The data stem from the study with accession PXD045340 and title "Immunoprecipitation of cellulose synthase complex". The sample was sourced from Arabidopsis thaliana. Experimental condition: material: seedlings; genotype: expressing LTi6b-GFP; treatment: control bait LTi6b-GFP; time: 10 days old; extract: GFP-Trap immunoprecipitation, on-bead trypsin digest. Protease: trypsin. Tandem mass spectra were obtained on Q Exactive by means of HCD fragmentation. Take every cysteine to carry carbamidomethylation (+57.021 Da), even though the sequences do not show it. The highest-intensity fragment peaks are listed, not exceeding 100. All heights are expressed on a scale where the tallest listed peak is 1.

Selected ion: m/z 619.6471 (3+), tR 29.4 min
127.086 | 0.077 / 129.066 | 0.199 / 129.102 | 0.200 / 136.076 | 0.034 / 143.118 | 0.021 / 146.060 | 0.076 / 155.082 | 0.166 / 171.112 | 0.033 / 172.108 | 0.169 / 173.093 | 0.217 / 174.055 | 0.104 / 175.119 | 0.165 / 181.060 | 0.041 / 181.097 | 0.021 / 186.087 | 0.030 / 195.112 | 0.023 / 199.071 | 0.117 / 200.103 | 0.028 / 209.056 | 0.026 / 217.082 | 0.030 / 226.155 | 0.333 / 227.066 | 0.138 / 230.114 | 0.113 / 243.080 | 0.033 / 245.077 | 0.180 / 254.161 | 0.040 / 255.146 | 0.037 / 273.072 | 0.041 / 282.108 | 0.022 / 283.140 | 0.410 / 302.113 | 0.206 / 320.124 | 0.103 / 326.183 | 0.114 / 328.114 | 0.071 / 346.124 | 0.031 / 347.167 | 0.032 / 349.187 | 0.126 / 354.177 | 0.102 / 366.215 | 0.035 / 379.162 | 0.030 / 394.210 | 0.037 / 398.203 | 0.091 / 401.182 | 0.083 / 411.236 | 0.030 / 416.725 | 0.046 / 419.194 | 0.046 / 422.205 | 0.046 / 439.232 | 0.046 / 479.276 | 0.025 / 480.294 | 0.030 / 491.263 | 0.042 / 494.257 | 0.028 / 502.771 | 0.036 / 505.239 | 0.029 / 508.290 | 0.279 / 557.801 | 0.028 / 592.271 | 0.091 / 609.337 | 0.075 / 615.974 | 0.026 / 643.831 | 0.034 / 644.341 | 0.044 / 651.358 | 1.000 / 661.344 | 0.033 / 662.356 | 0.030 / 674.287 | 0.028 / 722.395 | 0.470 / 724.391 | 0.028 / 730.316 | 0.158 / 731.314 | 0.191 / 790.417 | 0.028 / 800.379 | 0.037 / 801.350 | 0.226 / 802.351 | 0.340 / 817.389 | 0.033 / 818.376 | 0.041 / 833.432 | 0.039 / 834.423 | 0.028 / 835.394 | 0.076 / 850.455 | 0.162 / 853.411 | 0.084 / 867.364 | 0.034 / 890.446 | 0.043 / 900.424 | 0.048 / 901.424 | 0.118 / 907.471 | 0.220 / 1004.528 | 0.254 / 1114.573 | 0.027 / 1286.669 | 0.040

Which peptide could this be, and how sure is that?
EDTPKPGQPGQAPRPAGPG
Confidence in the match: 0.99
Competing matches: none close

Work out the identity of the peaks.
129.066	AG internal
155.082	y2-H2O
172.108	QA-CO internal
173.093	y2
186.087	GQ internal
200.103	QA internal
217.082	a2
226.155	PK internal
227.066	b2-H2O
230.114	y3
245.077	b2
254.161	PR internal
283.140	y4-H2O
326.183	y7++
328.114	b3-H2O
346.124	b3
354.177	b7-H2O++
398.203	y5
411.236	KPGQ internal
479.276	PRPAG internal
494.257	y11-NH3++
502.771	y11++
508.290	PKPGQ internal
643.831	y14++
651.358	y7
722.395	y8
833.432	y9-NH3
835.394	b8-H2O
850.455	y9
853.411	b8
890.446	y10-NH3
907.471	y10
1004.528	y11
1286.669	y14

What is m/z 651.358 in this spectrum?
Peak m/z 651.358 -> y7: the last 7 residues (PRPAGPG), charge 1+.

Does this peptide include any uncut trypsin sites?
No.

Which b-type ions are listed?
b2, b3 and b8.

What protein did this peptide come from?
Small ribosomal subunit protein eS26y (RPS26A, P49206), residues 106 to 124 (other genes whose proteins hold it: 3).